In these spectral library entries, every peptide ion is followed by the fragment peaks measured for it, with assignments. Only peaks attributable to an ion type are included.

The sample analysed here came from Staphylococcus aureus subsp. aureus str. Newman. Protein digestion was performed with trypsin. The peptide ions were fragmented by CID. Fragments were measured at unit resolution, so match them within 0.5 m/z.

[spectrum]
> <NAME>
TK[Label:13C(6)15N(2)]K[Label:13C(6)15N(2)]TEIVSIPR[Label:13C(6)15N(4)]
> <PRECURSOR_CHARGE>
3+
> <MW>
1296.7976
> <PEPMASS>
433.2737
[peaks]
282.17 (184) [y2]; 291.20 (69) [y5^2+]; 350.29 (71) [b6-18^2+]; 359.13 (186) [b6^2+]; 399.62 (132) [y10^3+ or b7-18^2+]; 408.80 (455) [b7^2+]; 412.50 (44) [y7^2+]; 482.33 (999) [y4]
483.36 (86) [y4 isotope]; 499.83 (43) [b9-18^2+]; 508.99 (61) [b9^2+]; 530.81 (172) [y9^2+]; 581.41 (312) [y5]; 604.41 (109) [b5]; 717.49 (114) [b6]
ID confidence: near certain

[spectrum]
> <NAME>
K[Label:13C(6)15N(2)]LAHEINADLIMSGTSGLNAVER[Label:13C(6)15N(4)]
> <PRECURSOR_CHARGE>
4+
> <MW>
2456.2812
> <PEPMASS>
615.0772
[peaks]
413.29 (206) [y3]; 484.50 (263) [y4]; 598.45 (999) [y5]; 621.02 (437) [b18^3+]; 679.61 (416) [b12^2+]; 682.62 (691) [b20^3+ or b6-18]; 700.52 (454) [b6]; 711.53 (285) [y6]
715.70 (506) [b21^3+]; 723.26 (330) [b13^2+]; 742.61 (222) [b14-18^2+]; 751.73 (267) [b14^2+]; 865.15 (531) [b17-18^2+]; 873.99 (320) [b17^2+]; 885.66 (345) [b8]
ID confidence: near certain

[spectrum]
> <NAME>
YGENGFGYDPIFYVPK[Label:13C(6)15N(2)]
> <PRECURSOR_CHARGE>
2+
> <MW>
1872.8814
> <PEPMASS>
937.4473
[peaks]
351.31 (80) [y3]; 521.30 (62) [b5]; 650.42 (110) [b6-18]; 661.42 (152) [y5]; 707.38 (68) [b7-18]; 853.61 (87) [y7-18]; 870.49 (229) [b8-18]; 871.54 (734) [y7]
985.49 (104) [b9-18]; 986.56 (490) [y8]; 1003.50 (320) [b9]; 1149.73 (298) [y9]; 1206.71 (999) [y10]; 1207.75 (55) [y10 isotope]; 1213.61 (138) [b11]; 1343.74 (68) [b12-17]
1353.83 (222) [y11]; 1360.79 (71) [b12]; 1410.93 (163) [y12]; 1523.73 (201) [b13]; 1604.86 (97) [b14-18]; 1605.84 (172) [b14-17]; 1622.75 (327) [b14]
ID confidence: near certain